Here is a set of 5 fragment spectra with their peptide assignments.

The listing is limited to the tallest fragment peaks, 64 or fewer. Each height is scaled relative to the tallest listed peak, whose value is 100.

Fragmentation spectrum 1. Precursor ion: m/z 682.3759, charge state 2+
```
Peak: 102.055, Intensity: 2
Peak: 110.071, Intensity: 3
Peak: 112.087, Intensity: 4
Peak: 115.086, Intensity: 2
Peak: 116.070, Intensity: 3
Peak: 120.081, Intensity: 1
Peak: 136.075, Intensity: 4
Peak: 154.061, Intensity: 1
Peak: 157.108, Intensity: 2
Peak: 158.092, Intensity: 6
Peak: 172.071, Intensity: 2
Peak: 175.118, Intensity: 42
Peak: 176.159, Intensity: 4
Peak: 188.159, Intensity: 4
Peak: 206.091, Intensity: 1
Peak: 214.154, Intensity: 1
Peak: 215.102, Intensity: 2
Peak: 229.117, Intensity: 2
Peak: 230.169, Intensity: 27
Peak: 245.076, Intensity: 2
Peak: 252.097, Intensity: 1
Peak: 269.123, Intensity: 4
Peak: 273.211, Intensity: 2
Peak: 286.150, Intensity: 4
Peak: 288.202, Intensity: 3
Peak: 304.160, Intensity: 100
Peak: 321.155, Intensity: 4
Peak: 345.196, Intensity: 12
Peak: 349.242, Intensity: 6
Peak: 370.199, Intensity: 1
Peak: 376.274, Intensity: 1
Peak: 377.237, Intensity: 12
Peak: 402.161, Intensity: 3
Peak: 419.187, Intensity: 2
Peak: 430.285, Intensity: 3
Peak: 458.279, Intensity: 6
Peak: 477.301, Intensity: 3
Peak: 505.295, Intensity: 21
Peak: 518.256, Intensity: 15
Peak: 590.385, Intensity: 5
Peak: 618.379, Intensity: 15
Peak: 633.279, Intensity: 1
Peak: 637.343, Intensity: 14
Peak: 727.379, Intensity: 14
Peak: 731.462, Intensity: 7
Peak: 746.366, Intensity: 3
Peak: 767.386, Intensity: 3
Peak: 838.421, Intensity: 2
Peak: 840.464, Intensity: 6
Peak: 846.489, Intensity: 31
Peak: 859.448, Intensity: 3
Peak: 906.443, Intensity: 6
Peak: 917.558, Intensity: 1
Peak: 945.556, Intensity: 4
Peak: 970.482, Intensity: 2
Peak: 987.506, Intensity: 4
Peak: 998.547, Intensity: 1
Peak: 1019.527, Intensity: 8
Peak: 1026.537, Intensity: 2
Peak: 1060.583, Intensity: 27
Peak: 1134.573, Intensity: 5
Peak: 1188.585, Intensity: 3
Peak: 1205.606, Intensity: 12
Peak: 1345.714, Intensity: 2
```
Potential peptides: {"[+229.1629]-FQILDVDER": "very high, 99%"}
Peak identities:
```
Peak: 102.055, Intensity: 2 "imm E"
Peak: 110.071, Intensity: 3 "unknown"
Peak: 112.087, Intensity: 4 "imm R-NH3"
Peak: 115.086, Intensity: 2 "unknown"
Peak: 116.070, Intensity: 3 "unknown"
Peak: 120.081, Intensity: 1 "imm F"
Peak: 136.075, Intensity: 4 "unknown"
Peak: 154.061, Intensity: 1 "unknown"
Peak: 157.108, Intensity: 2 "y1-H2O"
Peak: 158.092, Intensity: 6 "y1-NH3"
Peak: 172.071, Intensity: 2 "unknown"
Peak: 175.118, Intensity: 42 "y1"
Peak: 176.159, Intensity: 4 "unknown"
Peak: 188.159, Intensity: 4 "unknown"
Peak: 206.091, Intensity: 1 "unknown"
Peak: 214.154, Intensity: 1 "unknown"
Peak: 215.102, Intensity: 2 "internal DV"
Peak: 229.117, Intensity: 2 "internal LD"
Peak: 230.169, Intensity: 27 "intact tag"
Peak: 245.076, Intensity: 2 "internal DE"
Peak: 252.097, Intensity: 1 "unknown"
Peak: 269.123, Intensity: 4 "unknown"
Peak: 273.211, Intensity: 2 "unknown"
Peak: 286.150, Intensity: 4 "y2-H2O"
Peak: 288.202, Intensity: 3 "unknown"
Peak: 304.160, Intensity: 100 "y2"
Peak: 321.155, Intensity: 4 "unknown"
Peak: 345.196, Intensity: 12 "unknown"
Peak: 349.242, Intensity: 6 "a1"
Peak: 370.199, Intensity: 1 "unknown"
Peak: 376.274, Intensity: 1 "unknown"
Peak: 377.237, Intensity: 12 "b1"
Peak: 402.161, Intensity: 3 "y3-NH3"
Peak: 419.187, Intensity: 2 "y3"
Peak: 430.285, Intensity: 3 "unknown"
Peak: 458.279, Intensity: 6 "unknown"
Peak: 477.301, Intensity: 3 "a2"
Peak: 505.295, Intensity: 21 "b2"
Peak: 518.256, Intensity: 15 "y4"
Peak: 590.385, Intensity: 5 "a3"
Peak: 618.379, Intensity: 15 "b3"
Peak: 633.279, Intensity: 1 "y5"
Peak: 637.343, Intensity: 14 "unknown"
Peak: 727.379, Intensity: 14 "unknown"
Peak: 731.462, Intensity: 7 "b4"
Peak: 746.366, Intensity: 3 "y6"
Peak: 767.386, Intensity: 3 "unknown"
Peak: 838.421, Intensity: 2 "unknown"
Peak: 840.464, Intensity: 6 "unknown"
Peak: 846.489, Intensity: 31 "b5"
Peak: 859.448, Intensity: 3 "y7"
Peak: 906.443, Intensity: 6 "unknown"
Peak: 917.558, Intensity: 1 "a6"
Peak: 945.556, Intensity: 4 "b6"
Peak: 970.482, Intensity: 2 "y8-NH3"
Peak: 987.506, Intensity: 4 "y8"
Peak: 998.547, Intensity: 1 "unknown"
Peak: 1019.527, Intensity: 8 "unknown"
Peak: 1026.537, Intensity: 2 "unknown"
Peak: 1060.583, Intensity: 27 "b7"
Peak: 1134.573, Intensity: 5 "unknown"
Peak: 1188.585, Intensity: 3 "unknown"
Peak: 1205.606, Intensity: 12 "unknown"
Peak: 1345.714, Intensity: 2 "unknown"
```

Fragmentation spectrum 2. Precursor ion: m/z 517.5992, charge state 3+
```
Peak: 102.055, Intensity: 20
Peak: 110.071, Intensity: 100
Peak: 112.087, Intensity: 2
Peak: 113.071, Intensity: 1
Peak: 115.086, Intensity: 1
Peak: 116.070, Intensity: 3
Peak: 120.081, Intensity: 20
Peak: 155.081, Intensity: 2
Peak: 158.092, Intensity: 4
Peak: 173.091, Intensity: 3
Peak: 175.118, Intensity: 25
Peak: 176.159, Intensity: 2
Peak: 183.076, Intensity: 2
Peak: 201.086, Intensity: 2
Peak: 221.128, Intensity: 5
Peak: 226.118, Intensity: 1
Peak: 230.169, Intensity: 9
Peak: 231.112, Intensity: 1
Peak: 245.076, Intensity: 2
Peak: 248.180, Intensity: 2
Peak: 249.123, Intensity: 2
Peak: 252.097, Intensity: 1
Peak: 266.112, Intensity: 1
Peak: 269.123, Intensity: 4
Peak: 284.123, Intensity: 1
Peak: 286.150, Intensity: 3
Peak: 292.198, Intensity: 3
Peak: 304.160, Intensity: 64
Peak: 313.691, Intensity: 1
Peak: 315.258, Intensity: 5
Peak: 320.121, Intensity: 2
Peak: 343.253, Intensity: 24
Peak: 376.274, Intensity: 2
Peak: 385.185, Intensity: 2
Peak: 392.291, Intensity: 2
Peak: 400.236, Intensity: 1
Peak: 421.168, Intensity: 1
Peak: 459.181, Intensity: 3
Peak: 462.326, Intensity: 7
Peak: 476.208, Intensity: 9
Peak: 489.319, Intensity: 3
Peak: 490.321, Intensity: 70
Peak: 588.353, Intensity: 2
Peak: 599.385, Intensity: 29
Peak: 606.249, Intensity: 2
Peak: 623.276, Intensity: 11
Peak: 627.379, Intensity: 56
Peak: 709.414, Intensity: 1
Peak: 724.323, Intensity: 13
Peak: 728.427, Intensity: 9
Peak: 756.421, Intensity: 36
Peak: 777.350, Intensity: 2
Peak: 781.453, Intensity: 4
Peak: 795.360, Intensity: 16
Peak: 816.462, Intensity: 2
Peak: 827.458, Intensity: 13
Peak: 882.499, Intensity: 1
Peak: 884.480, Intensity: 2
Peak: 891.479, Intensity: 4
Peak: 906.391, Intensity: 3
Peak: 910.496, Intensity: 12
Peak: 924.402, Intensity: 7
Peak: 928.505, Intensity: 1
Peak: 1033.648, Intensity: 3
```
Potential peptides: {"[+229.1629]-LFHEATFGDER": "very high, 99%"}
Peak identities:
```
Peak: 102.055, Intensity: 20 "imm E"
Peak: 110.071, Intensity: 100 "imm H"
Peak: 112.087, Intensity: 2 "imm R-NH3"
Peak: 113.071, Intensity: 1 "unknown"
Peak: 115.086, Intensity: 1 "unknown"
Peak: 116.070, Intensity: 3 "unknown"
Peak: 120.081, Intensity: 20 "imm F"
Peak: 155.081, Intensity: 2 "internal AT-H2O"
Peak: 158.092, Intensity: 4 "y1-NH3"
Peak: 173.091, Intensity: 3 "internal AT"
Peak: 175.118, Intensity: 25 "y1"
Peak: 176.159, Intensity: 2 "unknown"
Peak: 183.076, Intensity: 2 "internal EA-H2O"
Peak: 201.086, Intensity: 2 "internal EA"
Peak: 221.128, Intensity: 5 "internal TF-CO"
Peak: 226.118, Intensity: 1 "unknown"
Peak: 230.169, Intensity: 9 "intact tag"
Peak: 231.112, Intensity: 1 "internal TF-H2O"
Peak: 245.076, Intensity: 2 "internal DE"
Peak: 248.180, Intensity: 2 "unknown"
Peak: 249.123, Intensity: 2 "internal TF"
Peak: 252.097, Intensity: 1 "unknown"
Peak: 266.112, Intensity: 1 "unknown"
Peak: 269.123, Intensity: 4 "unknown"
Peak: 284.123, Intensity: 1 "unknown"
Peak: 286.150, Intensity: 3 "y2-H2O"
Peak: 292.198, Intensity: 3 "unknown"
Peak: 304.160, Intensity: 64 "y2"
Peak: 313.691, Intensity: 1 "unknown"
Peak: 315.258, Intensity: 5 "a1"
Peak: 320.121, Intensity: 2 "internal FGD"
Peak: 343.253, Intensity: 24 "b1"
Peak: 376.274, Intensity: 2 "unknown"
Peak: 385.185, Intensity: 2 "unknown"
Peak: 392.291, Intensity: 2 "unknown"
Peak: 400.236, Intensity: 1 "unknown"
Peak: 421.168, Intensity: 1 "internal TFGD"
Peak: 459.181, Intensity: 3 "y4-NH3"
Peak: 462.326, Intensity: 7 "a2"
Peak: 476.208, Intensity: 9 "y4"
Peak: 489.319, Intensity: 3 "unknown"
Peak: 490.321, Intensity: 70 "b2"
Peak: 588.353, Intensity: 2 "unknown"
Peak: 599.385, Intensity: 29 "a3"
Peak: 606.249, Intensity: 2 "y5-NH3"
Peak: 623.276, Intensity: 11 "y5"
Peak: 627.379, Intensity: 56 "b3"
Peak: 709.414, Intensity: 1 "unknown"
Peak: 724.323, Intensity: 13 "y6"
Peak: 728.427, Intensity: 9 "a4"
Peak: 756.421, Intensity: 36 "b4"
Peak: 777.350, Intensity: 2 "y7-H2O"
Peak: 781.453, Intensity: 4 "unknown"
Peak: 795.360, Intensity: 16 "y7"
Peak: 816.462, Intensity: 2 "unknown"
Peak: 827.458, Intensity: 13 "b5"
Peak: 882.499, Intensity: 1 "unknown"
Peak: 884.480, Intensity: 2 "unknown"
Peak: 891.479, Intensity: 4 "unknown"
Peak: 906.391, Intensity: 3 "y8-H2O"
Peak: 910.496, Intensity: 12 "b6-H2O"
Peak: 924.402, Intensity: 7 "y8"
Peak: 928.505, Intensity: 1 "b6"
Peak: 1033.648, Intensity: 3 "unknown"
```

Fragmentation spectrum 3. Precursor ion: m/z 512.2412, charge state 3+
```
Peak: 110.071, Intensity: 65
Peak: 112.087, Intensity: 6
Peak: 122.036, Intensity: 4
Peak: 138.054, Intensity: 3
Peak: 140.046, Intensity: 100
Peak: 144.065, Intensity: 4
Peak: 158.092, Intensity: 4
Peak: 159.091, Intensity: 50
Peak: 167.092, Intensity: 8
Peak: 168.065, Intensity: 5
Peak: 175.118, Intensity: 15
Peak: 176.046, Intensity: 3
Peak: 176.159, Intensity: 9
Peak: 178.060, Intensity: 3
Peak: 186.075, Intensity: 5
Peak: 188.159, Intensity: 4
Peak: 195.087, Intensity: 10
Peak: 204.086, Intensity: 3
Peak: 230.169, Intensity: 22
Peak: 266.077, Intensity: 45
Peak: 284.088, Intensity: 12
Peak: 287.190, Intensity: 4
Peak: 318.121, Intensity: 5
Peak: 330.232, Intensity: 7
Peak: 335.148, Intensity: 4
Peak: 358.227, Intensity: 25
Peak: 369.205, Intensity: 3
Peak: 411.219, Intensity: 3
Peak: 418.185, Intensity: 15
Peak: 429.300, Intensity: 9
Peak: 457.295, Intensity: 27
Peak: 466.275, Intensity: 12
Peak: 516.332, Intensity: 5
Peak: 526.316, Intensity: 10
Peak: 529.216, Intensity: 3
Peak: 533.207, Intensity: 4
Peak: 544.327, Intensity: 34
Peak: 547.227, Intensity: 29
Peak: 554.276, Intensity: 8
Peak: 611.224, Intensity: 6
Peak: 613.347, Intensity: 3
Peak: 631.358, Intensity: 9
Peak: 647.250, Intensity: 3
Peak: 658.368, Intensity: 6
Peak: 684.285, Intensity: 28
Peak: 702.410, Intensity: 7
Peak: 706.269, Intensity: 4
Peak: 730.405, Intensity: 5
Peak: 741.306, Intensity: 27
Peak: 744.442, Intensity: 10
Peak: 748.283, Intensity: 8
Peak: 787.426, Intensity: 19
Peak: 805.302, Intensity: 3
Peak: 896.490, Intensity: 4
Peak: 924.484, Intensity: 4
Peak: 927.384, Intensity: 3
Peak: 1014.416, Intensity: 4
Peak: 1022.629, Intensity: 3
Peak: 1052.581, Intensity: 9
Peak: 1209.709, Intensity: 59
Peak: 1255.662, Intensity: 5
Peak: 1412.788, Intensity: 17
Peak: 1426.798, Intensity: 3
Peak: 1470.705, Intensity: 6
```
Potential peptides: {"[+229.1629]-GAVSWGHEM[+15.9949]C[+57.0215]R": "very high, 99%"}
Peak identities:
```
Peak: 110.071, Intensity: 65 "imm H"
Peak: 112.087, Intensity: 6 "imm R-NH3"
Peak: 122.036, Intensity: 4 "unknown"
Peak: 138.054, Intensity: 3 "unknown"
Peak: 140.046, Intensity: 100 "unknown"
Peak: 144.065, Intensity: 4 "unknown"
Peak: 158.092, Intensity: 4 "y1-NH3"
Peak: 159.091, Intensity: 50 "imm W"
Peak: 167.092, Intensity: 8 "unknown"
Peak: 168.065, Intensity: 5 "unknown"
Peak: 175.118, Intensity: 15 "y1"
Peak: 176.046, Intensity: 3 "unknown"
Peak: 176.159, Intensity: 9 "unknown"
Peak: 178.060, Intensity: 3 "unknown"
Peak: 186.075, Intensity: 5 "unknown"
Peak: 188.159, Intensity: 4 "unknown"
Peak: 195.087, Intensity: 10 "unknown"
Peak: 204.086, Intensity: 3 "unknown"
Peak: 230.169, Intensity: 22 "intact tag"
Peak: 266.077, Intensity: 45 "unknown"
Peak: 284.088, Intensity: 12 "unknown"
Peak: 287.190, Intensity: 4 "b1"
Peak: 318.121, Intensity: 5 "y2-NH3"
Peak: 330.232, Intensity: 7 "a2"
Peak: 335.148, Intensity: 4 "y2"
Peak: 358.227, Intensity: 25 "b2"
Peak: 369.205, Intensity: 3 "unknown"
Peak: 411.219, Intensity: 3 "unknown"
Peak: 418.185, Intensity: 15 "y3-CH4SO"
Peak: 429.300, Intensity: 9 "a3"
Peak: 457.295, Intensity: 27 "b3"
Peak: 466.275, Intensity: 12 "unknown"
Peak: 516.332, Intensity: 5 "a4"
Peak: 526.316, Intensity: 10 "b4-H2O"
Peak: 529.216, Intensity: 3 "unknown"
Peak: 533.207, Intensity: 4 "unknown"
Peak: 544.327, Intensity: 34 "b4"
Peak: 547.227, Intensity: 29 "y4-CH4SO"
Peak: 554.276, Intensity: 8 "unknown"
Peak: 611.224, Intensity: 6 "y4"
Peak: 613.347, Intensity: 3 "unknown"
Peak: 631.358, Intensity: 9 "unknown"
Peak: 647.250, Intensity: 3 "unknown"
Peak: 658.368, Intensity: 6 "unknown"
Peak: 684.285, Intensity: 28 "y5-CH4SO"
Peak: 702.410, Intensity: 7 "a5"
Peak: 706.269, Intensity: 4 "unknown"
Peak: 730.405, Intensity: 5 "b5"
Peak: 741.306, Intensity: 27 "y6-CH4SO"
Peak: 744.442, Intensity: 10 "unknown"
Peak: 748.283, Intensity: 8 "y5"
Peak: 787.426, Intensity: 19 "b6"
Peak: 805.302, Intensity: 3 "y6"
Peak: 896.490, Intensity: 4 "a7"
Peak: 924.484, Intensity: 4 "b7"
Peak: 927.384, Intensity: 3 "y7-CH4SO"
Peak: 1014.416, Intensity: 4 "y8-CH4SO"
Peak: 1022.629, Intensity: 3 "unknown"
Peak: 1052.581, Intensity: 9 "unknown"
Peak: 1209.709, Intensity: 59 "unknown"
Peak: 1255.662, Intensity: 5 "unknown"
Peak: 1412.788, Intensity: 17 "unknown"
Peak: 1426.798, Intensity: 3 "unknown"
Peak: 1470.705, Intensity: 6 "unknown"
```

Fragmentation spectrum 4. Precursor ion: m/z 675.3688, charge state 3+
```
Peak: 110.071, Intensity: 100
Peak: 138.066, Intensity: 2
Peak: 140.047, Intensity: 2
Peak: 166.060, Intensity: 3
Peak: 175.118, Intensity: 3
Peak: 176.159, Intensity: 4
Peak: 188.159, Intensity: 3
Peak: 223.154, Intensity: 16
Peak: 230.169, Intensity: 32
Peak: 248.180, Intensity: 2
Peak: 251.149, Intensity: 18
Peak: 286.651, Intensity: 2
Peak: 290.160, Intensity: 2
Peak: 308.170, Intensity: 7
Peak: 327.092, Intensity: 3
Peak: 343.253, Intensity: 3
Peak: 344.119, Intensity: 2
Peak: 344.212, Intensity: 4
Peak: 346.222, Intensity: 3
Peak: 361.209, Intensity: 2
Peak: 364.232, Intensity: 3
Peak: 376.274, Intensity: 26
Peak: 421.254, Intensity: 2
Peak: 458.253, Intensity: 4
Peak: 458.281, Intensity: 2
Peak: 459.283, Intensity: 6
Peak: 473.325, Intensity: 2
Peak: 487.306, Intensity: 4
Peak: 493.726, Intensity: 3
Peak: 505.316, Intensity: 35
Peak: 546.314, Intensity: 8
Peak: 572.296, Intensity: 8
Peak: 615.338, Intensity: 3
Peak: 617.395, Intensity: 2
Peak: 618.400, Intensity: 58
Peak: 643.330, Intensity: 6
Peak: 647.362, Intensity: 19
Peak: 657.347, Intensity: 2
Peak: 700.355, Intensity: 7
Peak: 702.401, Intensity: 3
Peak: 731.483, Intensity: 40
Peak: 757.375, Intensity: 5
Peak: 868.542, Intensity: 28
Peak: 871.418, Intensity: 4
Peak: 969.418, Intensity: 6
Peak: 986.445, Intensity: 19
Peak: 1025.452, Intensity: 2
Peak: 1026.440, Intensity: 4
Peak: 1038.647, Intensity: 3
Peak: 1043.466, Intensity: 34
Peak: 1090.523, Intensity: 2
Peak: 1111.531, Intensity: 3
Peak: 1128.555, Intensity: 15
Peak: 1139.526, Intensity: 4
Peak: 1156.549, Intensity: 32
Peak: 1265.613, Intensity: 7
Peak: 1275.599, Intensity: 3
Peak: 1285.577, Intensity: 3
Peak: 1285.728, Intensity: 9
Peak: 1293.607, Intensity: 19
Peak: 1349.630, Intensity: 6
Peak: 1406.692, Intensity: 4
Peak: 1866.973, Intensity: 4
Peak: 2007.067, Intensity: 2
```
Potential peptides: {"[+229.1629]-NNNAGGNDGIHLIEK[+229.1629]": "very high, 99%"}
Peak identities:
```
Peak: 110.071, Intensity: 100 "imm H"
Peak: 138.066, Intensity: 2 "unknown"
Peak: 140.047, Intensity: 2 "unknown"
Peak: 166.060, Intensity: 3 "unknown"
Peak: 175.118, Intensity: 3 "unknown"
Peak: 176.159, Intensity: 4 "unknown"
Peak: 188.159, Intensity: 3 "unknown"
Peak: 223.154, Intensity: 16 "internal IH-CO"
Peak: 230.169, Intensity: 32 "intact tag"
Peak: 248.180, Intensity: 2 "unknown"
Peak: 251.149, Intensity: 18 "internal IH"
Peak: 286.651, Intensity: 2 "unknown"
Peak: 290.160, Intensity: 2 "unknown"
Peak: 308.170, Intensity: 7 "internal GIH"
Peak: 327.092, Intensity: 3 "unknown"
Peak: 343.253, Intensity: 3 "unknown"
Peak: 344.119, Intensity: 2 "internal GGND"
Peak: 344.212, Intensity: 4 "b1"
Peak: 346.222, Intensity: 3 "unknown"
Peak: 361.209, Intensity: 2 "unknown"
Peak: 364.232, Intensity: 3 "internal IHL"
Peak: 376.274, Intensity: 26 "y1"
Peak: 421.254, Intensity: 2 "internal GIHL"
Peak: 458.253, Intensity: 4 "b2"
Peak: 458.281, Intensity: 2 "unknown"
Peak: 459.283, Intensity: 6 "unknown"
Peak: 473.325, Intensity: 2 "unknown"
Peak: 487.306, Intensity: 4 "y2-H2O"
Peak: 493.726, Intensity: 3 "unknown"
Peak: 505.316, Intensity: 35 "y2"
Peak: 546.314, Intensity: 8 "unknown"
Peak: 572.296, Intensity: 8 "b3"
Peak: 615.338, Intensity: 3 "a4"
Peak: 617.395, Intensity: 2 "unknown"
Peak: 618.400, Intensity: 58 "y3"
Peak: 643.330, Intensity: 6 "b4"
Peak: 647.362, Intensity: 19 "unknown"
Peak: 657.347, Intensity: 2 "unknown"
Peak: 700.355, Intensity: 7 "b5"
Peak: 702.401, Intensity: 3 "unknown"
Peak: 731.483, Intensity: 40 "y4"
Peak: 757.375, Intensity: 5 "b6"
Peak: 868.542, Intensity: 28 "y5"
Peak: 871.418, Intensity: 4 "b7"
Peak: 969.418, Intensity: 6 "b8-NH3"
Peak: 986.445, Intensity: 19 "b8"
Peak: 1025.452, Intensity: 2 "b9-H2O"
Peak: 1026.440, Intensity: 4 "b9-NH3"
Peak: 1038.647, Intensity: 3 "y7"
Peak: 1043.466, Intensity: 34 "b9"
Peak: 1090.523, Intensity: 2 "unknown"
Peak: 1111.531, Intensity: 3 "unknown"
Peak: 1128.555, Intensity: 15 "a10"
Peak: 1139.526, Intensity: 4 "b10-NH3"
Peak: 1156.549, Intensity: 32 "b10"
Peak: 1265.613, Intensity: 7 "a11"
Peak: 1275.599, Intensity: 3 "b11-H2O"
Peak: 1285.577, Intensity: 3 "unknown"
Peak: 1285.728, Intensity: 9 "unknown"
Peak: 1293.607, Intensity: 19 "b11"
Peak: 1349.630, Intensity: 6 "unknown"
Peak: 1406.692, Intensity: 4 "b12"
Peak: 1866.973, Intensity: 4 "unknown"
Peak: 2007.067, Intensity: 2 "unknown"
```

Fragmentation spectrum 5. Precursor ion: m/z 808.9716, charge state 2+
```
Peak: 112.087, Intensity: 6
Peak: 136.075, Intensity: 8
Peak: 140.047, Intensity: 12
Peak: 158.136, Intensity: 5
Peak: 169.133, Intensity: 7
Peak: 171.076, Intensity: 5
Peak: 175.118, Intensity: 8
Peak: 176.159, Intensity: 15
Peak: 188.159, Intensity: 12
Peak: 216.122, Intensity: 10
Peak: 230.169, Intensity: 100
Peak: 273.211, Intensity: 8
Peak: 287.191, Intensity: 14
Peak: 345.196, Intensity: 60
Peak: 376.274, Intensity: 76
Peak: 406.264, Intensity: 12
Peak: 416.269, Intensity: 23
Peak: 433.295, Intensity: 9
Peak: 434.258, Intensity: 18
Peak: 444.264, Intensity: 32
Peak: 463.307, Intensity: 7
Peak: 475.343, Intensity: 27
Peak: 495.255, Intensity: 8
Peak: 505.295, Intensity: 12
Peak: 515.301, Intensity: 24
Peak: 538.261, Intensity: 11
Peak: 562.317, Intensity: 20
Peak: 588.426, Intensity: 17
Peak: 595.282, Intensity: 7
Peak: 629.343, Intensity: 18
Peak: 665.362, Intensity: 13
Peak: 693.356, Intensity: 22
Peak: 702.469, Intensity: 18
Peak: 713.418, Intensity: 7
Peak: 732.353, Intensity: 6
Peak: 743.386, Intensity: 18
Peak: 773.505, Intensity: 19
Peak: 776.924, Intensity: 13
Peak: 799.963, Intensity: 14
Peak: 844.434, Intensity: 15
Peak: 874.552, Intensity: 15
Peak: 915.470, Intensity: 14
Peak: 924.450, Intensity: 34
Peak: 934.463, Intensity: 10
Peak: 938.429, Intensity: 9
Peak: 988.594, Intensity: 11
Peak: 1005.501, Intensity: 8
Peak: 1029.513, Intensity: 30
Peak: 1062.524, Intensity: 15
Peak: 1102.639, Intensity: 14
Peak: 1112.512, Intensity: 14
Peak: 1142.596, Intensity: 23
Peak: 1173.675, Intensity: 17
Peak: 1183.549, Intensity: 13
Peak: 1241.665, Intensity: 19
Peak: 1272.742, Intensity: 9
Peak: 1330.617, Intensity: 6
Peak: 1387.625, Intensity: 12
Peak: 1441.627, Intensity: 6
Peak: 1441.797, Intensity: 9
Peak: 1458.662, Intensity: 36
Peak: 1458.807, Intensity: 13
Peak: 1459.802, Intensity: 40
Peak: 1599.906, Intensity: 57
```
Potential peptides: {"[+229.1629]-DVANNTANLVK[+229.1629]": "very high, 99%"}
Peak identities:
```
Peak: 112.087, Intensity: 6 "unknown"
Peak: 136.075, Intensity: 8 "unknown"
Peak: 140.047, Intensity: 12 "unknown"
Peak: 158.136, Intensity: 5 "unknown"
Peak: 169.133, Intensity: 7 "unknown"
Peak: 171.076, Intensity: 5 "unknown"
Peak: 175.118, Intensity: 8 "unknown"
Peak: 176.159, Intensity: 15 "unknown"
Peak: 188.159, Intensity: 12 "unknown"
Peak: 216.122, Intensity: 10 "unknown"
Peak: 230.169, Intensity: 100 "intact tag"
Peak: 273.211, Intensity: 8 "unknown"
Peak: 287.191, Intensity: 14 "unknown"
Peak: 345.196, Intensity: 60 "b1"
Peak: 376.274, Intensity: 76 "y1"
Peak: 406.264, Intensity: 12 "unknown"
Peak: 416.269, Intensity: 23 "a2"
Peak: 433.295, Intensity: 9 "unknown"
Peak: 434.258, Intensity: 18 "unknown"
Peak: 444.264, Intensity: 32 "b2"
Peak: 463.307, Intensity: 7 "unknown"
Peak: 475.343, Intensity: 27 "y2"
Peak: 495.255, Intensity: 8 "unknown"
Peak: 505.295, Intensity: 12 "unknown"
Peak: 515.301, Intensity: 24 "b3"
Peak: 538.261, Intensity: 11 "unknown"
Peak: 562.317, Intensity: 20 "unknown"
Peak: 588.426, Intensity: 17 "y3"
Peak: 595.282, Intensity: 7 "unknown"
Peak: 629.343, Intensity: 18 "b4"
Peak: 665.362, Intensity: 13 "unknown"
Peak: 693.356, Intensity: 22 "unknown"
Peak: 702.469, Intensity: 18 "y4"
Peak: 713.418, Intensity: 7 "unknown"
Peak: 732.353, Intensity: 6 "unknown"
Peak: 743.386, Intensity: 18 "b5"
Peak: 773.505, Intensity: 19 "y5"
Peak: 776.924, Intensity: 13 "unknown"
Peak: 799.963, Intensity: 14 "parent-H2O(2+)"
Peak: 844.434, Intensity: 15 "b6"
Peak: 874.552, Intensity: 15 "y6"
Peak: 915.470, Intensity: 14 "b7"
Peak: 924.450, Intensity: 34 "unknown"
Peak: 934.463, Intensity: 10 "unknown"
Peak: 938.429, Intensity: 9 "unknown"
Peak: 988.594, Intensity: 11 "y7"
Peak: 1005.501, Intensity: 8 "unknown"
Peak: 1029.513, Intensity: 30 "b8"
Peak: 1062.524, Intensity: 15 "unknown"
Peak: 1102.639, Intensity: 14 "y8"
Peak: 1112.512, Intensity: 14 "unknown"
Peak: 1142.596, Intensity: 23 "b9"
Peak: 1173.675, Intensity: 17 "y9"
Peak: 1183.549, Intensity: 13 "unknown"
Peak: 1241.665, Intensity: 19 "b10"
Peak: 1272.742, Intensity: 9 "y10"
Peak: 1330.617, Intensity: 6 "unknown"
Peak: 1387.625, Intensity: 12 "unknown"
Peak: 1441.627, Intensity: 6 "unknown"
Peak: 1441.797, Intensity: 9 "unknown"
Peak: 1458.662, Intensity: 36 "unknown"
Peak: 1458.807, Intensity: 13 "unknown"
Peak: 1459.802, Intensity: 40 "unknown"
Peak: 1599.906, Intensity: 57 "unknown"
```

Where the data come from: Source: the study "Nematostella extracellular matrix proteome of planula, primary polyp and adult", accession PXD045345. The sample under study is from Nematostella vectensis. Enzyme: trypsin. Measurements were performed with Q Exactive as the instrument.